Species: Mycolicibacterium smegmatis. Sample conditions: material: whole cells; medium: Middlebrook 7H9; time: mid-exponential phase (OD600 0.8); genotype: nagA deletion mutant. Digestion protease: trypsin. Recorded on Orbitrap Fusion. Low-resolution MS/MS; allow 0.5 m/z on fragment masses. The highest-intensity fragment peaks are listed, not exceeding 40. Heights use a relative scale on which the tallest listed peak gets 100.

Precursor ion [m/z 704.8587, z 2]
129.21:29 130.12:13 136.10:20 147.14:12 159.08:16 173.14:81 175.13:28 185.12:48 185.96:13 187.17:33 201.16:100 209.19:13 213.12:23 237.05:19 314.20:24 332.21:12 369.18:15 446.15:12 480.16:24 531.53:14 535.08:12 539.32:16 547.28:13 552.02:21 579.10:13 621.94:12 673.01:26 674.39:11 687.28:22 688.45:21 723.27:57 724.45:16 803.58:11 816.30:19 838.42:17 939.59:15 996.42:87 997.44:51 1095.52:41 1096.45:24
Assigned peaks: 175.13 is y1; 480.16 is y4; 723.27 is y7; 838.42 is y8; 996.42 is y10; 1095.52 is y11; 201.16 is b2; 314.20 is b3; 173.14 is a2; 724.45 is y7 13C; 997.44 is y10 13C; 1096.45 is y11 13C
Assignment: TVIVGTDGSVSSMR
P(correct): 99%
Runners-up: none
Modified residues: none
Chemical formula: C57H101N17O22S
Theoretical neutral mass: 1407.7028 Da
Precursor mass error: +0.0 ppm
Bonds covered: 7 of 13
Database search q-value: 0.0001
Protein: Universal stress protein family protein, putative (MSMEG_3308, A0QXH9)
Location: 6-19
Protein's organism: Mycolicibacterium smegmatis